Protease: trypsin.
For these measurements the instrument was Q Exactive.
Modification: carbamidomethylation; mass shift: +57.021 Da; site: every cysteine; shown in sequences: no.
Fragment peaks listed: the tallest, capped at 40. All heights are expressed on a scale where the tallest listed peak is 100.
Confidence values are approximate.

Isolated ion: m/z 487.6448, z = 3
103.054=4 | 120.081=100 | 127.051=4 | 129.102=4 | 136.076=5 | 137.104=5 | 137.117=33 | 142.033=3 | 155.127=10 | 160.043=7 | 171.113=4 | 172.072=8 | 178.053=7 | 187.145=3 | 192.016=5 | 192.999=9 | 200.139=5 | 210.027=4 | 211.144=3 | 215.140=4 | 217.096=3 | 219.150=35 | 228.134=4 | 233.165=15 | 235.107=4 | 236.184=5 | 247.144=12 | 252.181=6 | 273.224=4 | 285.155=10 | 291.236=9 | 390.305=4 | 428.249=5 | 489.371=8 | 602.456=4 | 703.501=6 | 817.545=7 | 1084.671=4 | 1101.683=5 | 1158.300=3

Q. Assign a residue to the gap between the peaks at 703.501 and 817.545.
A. The distance between the peaks is 114.044, which fits the residue mass of asparagine (N), 114.043.

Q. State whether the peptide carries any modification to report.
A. Yes, this peptide carries a heavy SILAC label on K12 and a heavy SILAC label on K13.

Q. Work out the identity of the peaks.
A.
- y1 +K(+8.01), 155.127
- y2 +K(+8.01), 291.236
- y3 +V, 390.305
- y4 +V, 489.371
- y5 +L, 602.456
- y6 +T, 703.501
- y7 +N, 817.545
- y10 +GNL, 1101.683
- b2 +VF, 247.144
- y1-18, 137.117
- y2-18, 273.224
- y3-17(2+), 187.145
- y10-17, 1084.671
- a2, 219.150
- IG internal, 171.113
- GN internal, 172.072
- NL-28 internal, 200.139
- TL internal, 215.140
- NL internal, 228.134
- VK(+8.01) internal, 236.184
- IGN internal, 285.155
- NTLV internal, 428.249
- immonium F, 120.081

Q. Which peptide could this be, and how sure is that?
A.
1. VFIGNLNTLVVK(+8.01)K(+8.01), probability 99%

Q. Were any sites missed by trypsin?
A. There are none.